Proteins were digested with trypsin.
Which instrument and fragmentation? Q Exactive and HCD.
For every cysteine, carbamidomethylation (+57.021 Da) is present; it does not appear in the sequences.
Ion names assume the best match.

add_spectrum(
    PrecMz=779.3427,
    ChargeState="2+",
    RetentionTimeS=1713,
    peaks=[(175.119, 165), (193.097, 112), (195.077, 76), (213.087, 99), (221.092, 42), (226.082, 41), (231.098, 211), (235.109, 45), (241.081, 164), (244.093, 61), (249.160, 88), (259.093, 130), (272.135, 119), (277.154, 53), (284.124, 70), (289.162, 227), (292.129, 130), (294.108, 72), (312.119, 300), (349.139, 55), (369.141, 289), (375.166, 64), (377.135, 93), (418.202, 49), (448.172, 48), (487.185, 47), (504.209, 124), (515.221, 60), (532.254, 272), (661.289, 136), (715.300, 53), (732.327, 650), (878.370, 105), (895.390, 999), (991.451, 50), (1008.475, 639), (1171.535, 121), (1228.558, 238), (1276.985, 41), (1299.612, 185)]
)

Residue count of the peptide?
It has 13 residues.

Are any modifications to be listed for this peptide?
The answer is no.

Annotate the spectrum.
y1 +R (175.119), y2 +N (289.162), y3 +E (418.202), y5 +EN (661.289), y6 +A (732.327), y7 +Y (895.390), y8 +L (1008.475), y9 +Y (1171.535), y10 +G (1228.558), b2 +EE (259.093), y2-NH3 (272.135), y4-NH3 (515.221), y6-NH3 (715.300), y7-NH3 (878.370), y8-NH3 (991.451), b2-H2O (241.081), b3-H2O (312.119), b4-H2O (369.141), a2 (231.098), int. GY-CO (193.097), int. GY (221.092), int. EN-H2O (226.082), int. YA (235.109), int. EN (244.093), int. YL-CO (249.160), int. YL (277.154), int. AGY (292.129)

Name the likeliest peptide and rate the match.
EEAGYLYAENENR (secure)

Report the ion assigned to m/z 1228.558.
m/z 1228.558, ion y10, the last 10 residues (GYLYAENENR), charge 1+.